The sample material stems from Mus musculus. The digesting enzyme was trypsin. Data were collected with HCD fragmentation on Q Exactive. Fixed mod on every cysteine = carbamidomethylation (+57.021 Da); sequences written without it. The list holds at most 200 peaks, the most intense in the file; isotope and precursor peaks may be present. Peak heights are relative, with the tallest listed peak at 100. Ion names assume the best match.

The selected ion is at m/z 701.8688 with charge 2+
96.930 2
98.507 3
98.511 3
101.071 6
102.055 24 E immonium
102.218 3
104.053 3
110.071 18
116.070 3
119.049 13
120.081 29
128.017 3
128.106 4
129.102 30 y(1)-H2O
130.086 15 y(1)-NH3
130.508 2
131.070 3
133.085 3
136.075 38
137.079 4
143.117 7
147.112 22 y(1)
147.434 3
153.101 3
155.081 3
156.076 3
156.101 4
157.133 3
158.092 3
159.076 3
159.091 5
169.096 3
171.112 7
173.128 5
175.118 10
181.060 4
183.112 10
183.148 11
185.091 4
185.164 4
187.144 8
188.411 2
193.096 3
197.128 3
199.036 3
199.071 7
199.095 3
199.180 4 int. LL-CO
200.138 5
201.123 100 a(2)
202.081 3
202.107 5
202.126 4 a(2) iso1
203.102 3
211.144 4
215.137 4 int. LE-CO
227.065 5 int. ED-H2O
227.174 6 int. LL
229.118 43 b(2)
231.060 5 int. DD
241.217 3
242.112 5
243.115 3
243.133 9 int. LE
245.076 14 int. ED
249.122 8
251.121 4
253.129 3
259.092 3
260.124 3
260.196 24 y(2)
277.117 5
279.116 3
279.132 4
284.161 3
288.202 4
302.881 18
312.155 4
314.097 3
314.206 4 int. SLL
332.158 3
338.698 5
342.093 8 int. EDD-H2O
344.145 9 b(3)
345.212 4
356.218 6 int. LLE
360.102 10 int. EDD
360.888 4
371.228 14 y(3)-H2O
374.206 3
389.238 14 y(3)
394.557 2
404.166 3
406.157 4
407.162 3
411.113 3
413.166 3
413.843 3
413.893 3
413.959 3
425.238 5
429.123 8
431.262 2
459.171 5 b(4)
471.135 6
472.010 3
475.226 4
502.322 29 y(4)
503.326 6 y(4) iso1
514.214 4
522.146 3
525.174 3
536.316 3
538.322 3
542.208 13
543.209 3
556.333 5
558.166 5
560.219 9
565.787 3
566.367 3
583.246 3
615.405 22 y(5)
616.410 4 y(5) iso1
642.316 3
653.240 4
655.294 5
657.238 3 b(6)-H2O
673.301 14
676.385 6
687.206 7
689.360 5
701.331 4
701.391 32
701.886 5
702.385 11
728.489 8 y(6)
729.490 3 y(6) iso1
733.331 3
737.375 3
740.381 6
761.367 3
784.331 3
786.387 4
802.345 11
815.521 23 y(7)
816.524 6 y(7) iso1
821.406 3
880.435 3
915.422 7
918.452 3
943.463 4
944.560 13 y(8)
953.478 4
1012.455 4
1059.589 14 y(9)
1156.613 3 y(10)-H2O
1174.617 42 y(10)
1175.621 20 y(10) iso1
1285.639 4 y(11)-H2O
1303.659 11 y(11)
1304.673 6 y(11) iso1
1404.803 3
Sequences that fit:
1) VEDDESLLLELK | 99%
Modifications: none | Formula: C61H103N13O24 | Explained intensity: 48% | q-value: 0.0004 | Protein: Caveolae-associated protein 4 (Cavin4, A2AMM0) | Position in protein: 348-359 | Measured neutral mass: 1401.723 Da | Order not shown by the fragments: none